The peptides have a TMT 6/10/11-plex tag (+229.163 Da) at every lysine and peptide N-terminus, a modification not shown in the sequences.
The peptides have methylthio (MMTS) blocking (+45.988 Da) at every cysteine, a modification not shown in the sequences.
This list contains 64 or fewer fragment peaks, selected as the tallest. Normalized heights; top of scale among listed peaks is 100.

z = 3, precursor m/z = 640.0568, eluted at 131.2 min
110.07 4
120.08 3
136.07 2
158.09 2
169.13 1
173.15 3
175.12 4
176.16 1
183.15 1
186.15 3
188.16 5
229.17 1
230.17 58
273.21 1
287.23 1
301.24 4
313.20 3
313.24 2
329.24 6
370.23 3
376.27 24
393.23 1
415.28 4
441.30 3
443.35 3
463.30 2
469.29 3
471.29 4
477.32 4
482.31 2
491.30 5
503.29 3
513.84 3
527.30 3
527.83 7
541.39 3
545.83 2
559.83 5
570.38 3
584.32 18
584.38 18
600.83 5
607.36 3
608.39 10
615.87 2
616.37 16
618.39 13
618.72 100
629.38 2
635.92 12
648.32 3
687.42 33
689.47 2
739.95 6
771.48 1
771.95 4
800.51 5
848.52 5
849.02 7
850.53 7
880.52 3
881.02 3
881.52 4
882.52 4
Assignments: y1+ 376.27 | y2+ 491.30 | y4+ 687.42 | y5+ 800.51 | y7++ 635.92 | y10++ 771.48 | b4+ 648.32 | b5++ 503.29 | b6++ 559.83 | b7++ 616.37 | b10++ 771.95 | b2-CH4SO+ 370.23 | b3-CH4SO+ 469.29 | b4-CH4SO+ 584.32 | prec-CH4SO+++ 618.72 | internal-GVDK 629.38 | whole tag 230.17
Call: M[Oxidation]GVDKIIPVDK
Conf.: 99%
PTMs: oxidation on M1; Error: -4.8 ppm; Precursor neutral mass: 1917.149 Da

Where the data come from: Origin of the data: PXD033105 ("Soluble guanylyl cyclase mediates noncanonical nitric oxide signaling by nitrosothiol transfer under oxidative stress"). The study covers Mus musculus and Rattus norvegicus. Peptides were generated by digestion with trypsin. Which instrument? Q Exactive HF.